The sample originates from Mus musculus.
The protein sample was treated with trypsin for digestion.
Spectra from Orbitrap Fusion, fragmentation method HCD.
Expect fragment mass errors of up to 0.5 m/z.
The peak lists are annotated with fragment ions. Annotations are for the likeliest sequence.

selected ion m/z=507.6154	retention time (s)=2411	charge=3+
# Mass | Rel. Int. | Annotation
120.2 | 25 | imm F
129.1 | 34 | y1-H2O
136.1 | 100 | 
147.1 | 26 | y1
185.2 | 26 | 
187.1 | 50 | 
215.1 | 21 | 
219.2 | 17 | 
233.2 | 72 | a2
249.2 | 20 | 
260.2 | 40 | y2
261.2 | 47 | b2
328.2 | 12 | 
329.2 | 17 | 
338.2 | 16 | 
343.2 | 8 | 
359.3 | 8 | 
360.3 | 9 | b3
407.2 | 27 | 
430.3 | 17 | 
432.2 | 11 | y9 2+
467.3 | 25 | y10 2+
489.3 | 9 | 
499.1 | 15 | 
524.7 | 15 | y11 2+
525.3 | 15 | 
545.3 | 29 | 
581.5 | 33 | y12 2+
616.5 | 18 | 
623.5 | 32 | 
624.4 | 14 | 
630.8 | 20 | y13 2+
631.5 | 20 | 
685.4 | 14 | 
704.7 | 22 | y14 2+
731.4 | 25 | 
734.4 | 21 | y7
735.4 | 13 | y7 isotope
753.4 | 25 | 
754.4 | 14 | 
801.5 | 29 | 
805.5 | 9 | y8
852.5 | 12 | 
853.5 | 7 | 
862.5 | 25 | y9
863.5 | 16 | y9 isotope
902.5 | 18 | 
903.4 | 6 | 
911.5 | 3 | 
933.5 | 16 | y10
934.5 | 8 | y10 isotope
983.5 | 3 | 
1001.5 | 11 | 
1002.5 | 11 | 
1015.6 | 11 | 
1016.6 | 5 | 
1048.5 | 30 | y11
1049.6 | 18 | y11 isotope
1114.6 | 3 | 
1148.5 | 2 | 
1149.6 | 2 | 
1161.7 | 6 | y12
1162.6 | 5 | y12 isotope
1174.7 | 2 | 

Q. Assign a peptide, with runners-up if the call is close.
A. LFVLDAGASGSKDIK
Match probability: 99%

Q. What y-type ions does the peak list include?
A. y1, y2, y7, y8, y9, y10, y11, y12, y13 and y14.

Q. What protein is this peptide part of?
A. Death-associated protein kinase 1 (Dapk1, Q80YE7), residues 928 to 942.

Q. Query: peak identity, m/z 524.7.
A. The signal at m/z 524.7 corresponds to y11 2+, namely the last 11 residues (DAGASGSKDIK), charge 2+.

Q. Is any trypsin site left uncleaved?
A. 1 altogether: after K12.